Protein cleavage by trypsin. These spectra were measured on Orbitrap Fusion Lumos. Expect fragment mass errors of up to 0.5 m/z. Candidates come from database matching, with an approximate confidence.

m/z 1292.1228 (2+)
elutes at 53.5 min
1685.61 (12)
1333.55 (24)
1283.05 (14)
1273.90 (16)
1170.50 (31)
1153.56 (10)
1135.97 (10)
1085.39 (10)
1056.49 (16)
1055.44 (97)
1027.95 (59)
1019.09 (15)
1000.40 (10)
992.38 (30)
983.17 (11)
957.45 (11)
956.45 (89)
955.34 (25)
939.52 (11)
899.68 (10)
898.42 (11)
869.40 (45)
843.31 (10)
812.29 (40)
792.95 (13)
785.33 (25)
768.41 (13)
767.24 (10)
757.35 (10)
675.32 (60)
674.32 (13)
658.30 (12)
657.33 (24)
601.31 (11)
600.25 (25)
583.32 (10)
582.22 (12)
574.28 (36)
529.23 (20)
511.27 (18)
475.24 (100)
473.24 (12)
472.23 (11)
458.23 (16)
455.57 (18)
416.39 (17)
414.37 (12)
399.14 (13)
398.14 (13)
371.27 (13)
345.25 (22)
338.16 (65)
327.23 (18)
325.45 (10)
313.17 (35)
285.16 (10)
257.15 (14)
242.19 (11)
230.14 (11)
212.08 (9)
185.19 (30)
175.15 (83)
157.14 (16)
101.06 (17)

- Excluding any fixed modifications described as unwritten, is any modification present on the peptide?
  No modifications to list.

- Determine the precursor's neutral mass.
  Neutral mass = 2 × (m/z − 1.00728) = 2582.231 Da.

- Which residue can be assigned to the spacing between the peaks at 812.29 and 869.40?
  Gap 57.11: glycine (G), residue mass 57.02.

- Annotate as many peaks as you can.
  - 157.14: a2+
- 175.15: y1+
- 185.19: b2+
- 285.16: a3+
- 313.17: b3+
- 338.16: y2+
- 458.23: y3-NH3+
- 475.24: y3+
- 511.27: b5-H2O+
- 529.23: b5+
- 574.28: y4+
- 582.22: b6-H2O+
- 600.25: b6+
- 601.31: b6+ isotope
- 657.33: b7+
- 675.32: y5+
- 757.35: a8+
- 767.24: b8-H2O+
- 768.41: b8-NH3+
- 785.33: b8+
- 792.95: y14++
- 812.29: y6+
- 843.31: y15++
- 869.40: y7+
- 898.42: b9+
- 956.45: y8+
- 957.45: y8+ isotope
- 992.38: y18++
- 1019.09: y19-H2O++
- 1027.95: y19++
- 1055.44: y9+
- 1056.49: b11+
- 1135.97: y21++
- 1153.56: y10-NH3+
- 1170.50: y10+
- 1283.05: parent-H2O++
- 1333.55: y11+
- 1685.61: y15+

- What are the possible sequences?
  1. ALQTDAGQLTGGHYDVSGHTVHYR, almost certain, 99%

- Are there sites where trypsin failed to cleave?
  None were missed.

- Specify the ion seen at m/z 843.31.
  The annotation at m/z 843.31 is y15++, which stands for the last 15 residues (TGGHYDVSGHTVHYR), charge 2+.

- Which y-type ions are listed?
  y1, y2, y3, y4, y5, y6, y7, y8, y9, y10, y11, y14, y15, y18, y19 and y21.

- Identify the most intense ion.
  m/z 475.24 is labelled y3+, which refers to the last 3 residues (HYR), charge 1+.